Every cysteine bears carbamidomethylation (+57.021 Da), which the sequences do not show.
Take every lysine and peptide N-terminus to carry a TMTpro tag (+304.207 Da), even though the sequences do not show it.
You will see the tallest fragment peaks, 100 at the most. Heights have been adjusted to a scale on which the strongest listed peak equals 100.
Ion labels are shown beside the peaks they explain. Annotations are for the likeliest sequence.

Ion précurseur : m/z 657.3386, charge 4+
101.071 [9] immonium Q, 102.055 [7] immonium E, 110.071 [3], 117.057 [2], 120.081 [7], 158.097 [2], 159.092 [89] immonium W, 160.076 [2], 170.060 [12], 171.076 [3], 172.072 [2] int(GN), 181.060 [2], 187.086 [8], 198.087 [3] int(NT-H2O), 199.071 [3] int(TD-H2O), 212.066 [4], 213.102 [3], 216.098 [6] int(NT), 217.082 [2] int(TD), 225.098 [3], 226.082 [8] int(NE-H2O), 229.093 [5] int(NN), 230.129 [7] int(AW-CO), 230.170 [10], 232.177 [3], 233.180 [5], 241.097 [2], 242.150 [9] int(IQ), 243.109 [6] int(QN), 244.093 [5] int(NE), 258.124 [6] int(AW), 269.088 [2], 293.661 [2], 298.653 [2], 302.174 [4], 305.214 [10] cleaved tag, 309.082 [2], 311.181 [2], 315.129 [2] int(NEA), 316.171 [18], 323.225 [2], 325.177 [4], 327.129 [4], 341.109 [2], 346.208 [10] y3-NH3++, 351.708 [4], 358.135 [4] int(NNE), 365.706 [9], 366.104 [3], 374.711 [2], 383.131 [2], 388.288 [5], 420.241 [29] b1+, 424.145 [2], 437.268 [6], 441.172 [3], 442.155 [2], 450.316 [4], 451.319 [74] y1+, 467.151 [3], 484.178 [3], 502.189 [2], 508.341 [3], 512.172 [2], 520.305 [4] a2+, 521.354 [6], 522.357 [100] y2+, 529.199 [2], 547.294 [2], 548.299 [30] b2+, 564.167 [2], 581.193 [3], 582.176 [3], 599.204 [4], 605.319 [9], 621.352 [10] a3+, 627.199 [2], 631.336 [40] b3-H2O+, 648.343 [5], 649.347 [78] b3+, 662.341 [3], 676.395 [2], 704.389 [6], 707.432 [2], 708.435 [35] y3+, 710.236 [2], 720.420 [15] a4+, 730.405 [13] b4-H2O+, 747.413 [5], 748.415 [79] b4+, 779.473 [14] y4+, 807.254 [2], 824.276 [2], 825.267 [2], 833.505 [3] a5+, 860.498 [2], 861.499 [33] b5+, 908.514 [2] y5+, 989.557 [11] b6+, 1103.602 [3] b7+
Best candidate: DQTVIQNTDGNNNEAWAK
Est. probability: 0.99
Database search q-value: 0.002
Taxon: Bos taurus
Observed mass: 2625.325 Da
Order taken from the database: T8-N13

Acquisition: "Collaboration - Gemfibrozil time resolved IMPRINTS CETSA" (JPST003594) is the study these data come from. Organism: Homo sapiens. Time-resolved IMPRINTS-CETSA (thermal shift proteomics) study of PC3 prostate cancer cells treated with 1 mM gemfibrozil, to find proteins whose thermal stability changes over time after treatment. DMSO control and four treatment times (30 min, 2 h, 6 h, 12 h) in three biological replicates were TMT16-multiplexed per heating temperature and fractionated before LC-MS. The sample: strain: PC3; fraction: 5. The proteins underwent trypsin digestion. Note that the data were acquired on Q Exactive with HCD fragmentation.